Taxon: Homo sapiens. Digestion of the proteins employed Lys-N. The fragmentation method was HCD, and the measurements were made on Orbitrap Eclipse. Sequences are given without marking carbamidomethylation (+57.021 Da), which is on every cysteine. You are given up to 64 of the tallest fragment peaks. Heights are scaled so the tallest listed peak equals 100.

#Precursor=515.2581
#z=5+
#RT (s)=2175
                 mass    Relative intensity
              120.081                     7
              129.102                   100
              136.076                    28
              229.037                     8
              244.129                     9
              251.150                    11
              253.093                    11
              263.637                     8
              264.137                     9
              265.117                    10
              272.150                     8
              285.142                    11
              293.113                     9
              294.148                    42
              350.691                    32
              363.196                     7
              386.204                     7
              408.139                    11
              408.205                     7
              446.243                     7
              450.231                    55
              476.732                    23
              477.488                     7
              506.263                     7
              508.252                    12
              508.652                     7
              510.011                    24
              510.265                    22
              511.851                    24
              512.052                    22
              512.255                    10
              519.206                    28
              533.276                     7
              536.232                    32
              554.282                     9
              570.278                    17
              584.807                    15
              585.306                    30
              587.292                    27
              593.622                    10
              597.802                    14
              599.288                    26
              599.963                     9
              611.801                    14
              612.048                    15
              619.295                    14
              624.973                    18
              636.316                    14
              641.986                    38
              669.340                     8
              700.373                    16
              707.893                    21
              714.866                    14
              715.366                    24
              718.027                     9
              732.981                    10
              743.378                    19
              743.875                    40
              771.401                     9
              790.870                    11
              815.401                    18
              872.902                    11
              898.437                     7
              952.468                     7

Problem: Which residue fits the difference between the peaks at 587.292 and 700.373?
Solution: The two peaks differ by 113.081; this matches leucine or isoleucine (L/I), residue mass 113.084.

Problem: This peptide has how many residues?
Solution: The peptide has 21 residues.

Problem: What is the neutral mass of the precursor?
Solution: Applying (m/z − 1.00728) × 5 yields 2571.254 Da.

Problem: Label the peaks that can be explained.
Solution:
mz,ion
136.08,imm Y
251.15,int LH
253.09,int HD
265.12,int YE-CO
285.14,y5-H2O++
293.11,int YE
294.15,y5++
350.69,y6++
363.20,y3+
408.14,int YED
408.21,y7++
450.23,y4+
476.73,y8++
508.25,int QELH
511.85,prec-NH3^5
512.05,prec-NH3^5 M+1
512.26,prec-NH3^5 M+2
519.21,b4-NH3+
533.28,y9++
536.23,b4+
570.28,y14+++
587.29,y5+
597.80,y10++
599.29,y15+++
624.97,b15+++
641.99,y16+++
700.37,y6+
718.03,y18+++
790.87,y13++
815.40,y7+
898.44,y15++
952.47,y8+

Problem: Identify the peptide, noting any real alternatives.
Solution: {"KYEDIKSKEEQELHDIHSTRS": "high, 99%"}

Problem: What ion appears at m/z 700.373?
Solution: Peak at m/z 700.373, assigned y6+: the last 6 residues (IHSTRS), charge 1+.